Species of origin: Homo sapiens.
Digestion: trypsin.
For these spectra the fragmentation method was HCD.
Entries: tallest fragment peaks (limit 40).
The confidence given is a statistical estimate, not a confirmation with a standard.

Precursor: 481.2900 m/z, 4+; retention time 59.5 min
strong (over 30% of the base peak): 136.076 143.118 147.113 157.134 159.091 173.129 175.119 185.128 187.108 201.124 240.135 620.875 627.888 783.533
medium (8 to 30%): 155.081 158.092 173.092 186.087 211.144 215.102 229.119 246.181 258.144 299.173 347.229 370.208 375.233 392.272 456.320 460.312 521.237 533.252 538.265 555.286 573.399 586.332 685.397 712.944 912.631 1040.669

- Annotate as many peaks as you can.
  {"147.113": "y1", "157.134": "a2", "158.092": "internal NA-CO", "173.129": "internal TV-CO", "185.128": "b2", "186.087": "internal NA", "187.108": "internal DV-CO", "201.124": "internal TV", "211.144": "internal PL", "215.102": "internal DV", "229.119": "internal LD", "240.135": "internal EK-H2O", "246.181": "y2", "258.144": "internal EK", "299.173": "b3", "347.229": "y3", "370.208": "b4", "392.272": "y7(2+)", "456.320": "y8(2+)", "460.312": "y4", "538.265": "b6-NH3", "555.286": "b6", "573.399": "y5", "627.888": "y11(2+)", "712.944": "y13(2+)", "783.533": "y7", "1040.669": "y9"}

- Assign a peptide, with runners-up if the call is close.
  ALNAQGLDVEKPLILTVK
How sure: confident

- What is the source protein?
  Desmoglein-3 (DSG3, P32926), residues 129 to 146.

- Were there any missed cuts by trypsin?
  No missed cleavages.

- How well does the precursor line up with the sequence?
  Referenced to the computed m/z of 481.2885, the error is +3.2 ppm.